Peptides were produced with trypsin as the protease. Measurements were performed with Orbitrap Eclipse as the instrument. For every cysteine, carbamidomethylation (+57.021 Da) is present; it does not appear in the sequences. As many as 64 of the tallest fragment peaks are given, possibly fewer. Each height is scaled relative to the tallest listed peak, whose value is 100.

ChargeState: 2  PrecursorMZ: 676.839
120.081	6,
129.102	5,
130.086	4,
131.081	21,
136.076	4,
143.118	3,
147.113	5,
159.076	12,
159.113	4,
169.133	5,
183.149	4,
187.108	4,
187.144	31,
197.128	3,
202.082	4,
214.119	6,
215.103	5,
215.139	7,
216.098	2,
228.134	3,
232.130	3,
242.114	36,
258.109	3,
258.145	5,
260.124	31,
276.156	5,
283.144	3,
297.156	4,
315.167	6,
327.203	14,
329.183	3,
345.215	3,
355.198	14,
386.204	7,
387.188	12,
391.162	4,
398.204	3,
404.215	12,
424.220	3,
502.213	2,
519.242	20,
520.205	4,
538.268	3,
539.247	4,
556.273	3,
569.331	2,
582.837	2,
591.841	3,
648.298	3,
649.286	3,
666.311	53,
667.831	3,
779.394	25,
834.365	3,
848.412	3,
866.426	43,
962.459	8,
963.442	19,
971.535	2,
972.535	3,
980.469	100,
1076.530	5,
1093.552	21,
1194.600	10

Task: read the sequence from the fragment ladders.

The neutral mass of the precursor (m/z 676.839, 2+) is 1351.663 Da.

y ladder, read from the C-terminal end, beginning with water plus a proton (19.018):
y1 147.113: +128.095 = K
y2 276.156: +129.043 = E
y3 404.215: +128.059 = Q
y4 519.242: +115.027 = D
y5 666.311: +147.069 = F
y6 779.394: +113.083 = L/I
y7 866.426: +87.032 = S
y8 980.469: +114.043 = N
y9 1093.552: +113.083 = L/I
y10 1194.600: +101.048 = T
Interval from the last y ion to the full peptide (MH+): 158.07 = possibly A + S, or G + T

b ions read from the N-terminal end; the starting point is a proton (1.007):
b2 159.076: +158.069 = possibly A + S, or G + T
b3 260.124: +101.048 = T

From these steps alone: <gap 158.069>TLNSLFDQEK. I and L are not distinguished.

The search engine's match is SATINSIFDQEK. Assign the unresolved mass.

158.069: SA, 158.069 by calculation
Whole peptide: calculated 1351.662 Da, measured 1351.663.

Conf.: near certain
What each peak is:
  120.08 Imm-F
  129.10 y1-H2O
  130.09 y1-NH3
  131.08 a2
  147.11 y1
  159.08 b2
  187.14 int TI-CO
  197.13 int TI-H2O
  202.08 int NS
  215.14 int TI
  228.13 int IN
  232.13 a3
  242.11 b3-H2O
  258.11 int QE
  258.15 y2-H2O
  260.12 b3
  276.16 y2
  297.16 int INS-H2O
  315.17 int INS
  329.18 int TIN
  355.20 b4-H2O
  386.20 y3-H2O
  387.19 y3-NH3
  391.16 int FDQ
  404.22 y3
  502.21 y4-NH3
  519.24 y4
  520.21 int FDQE
  556.27 b6-H2O
  648.30 y5-H2O
  649.29 y5-NH3
  666.31 y5
  667.83 prec-H2O^2
  779.39 y6
  848.41 y7-H2O
  866.43 y7
  962.46 y8-H2O
  963.44 y8-NH3
  980.47 y8
  1076.53 y9-NH3
  1093.55 y9
  1194.60 y10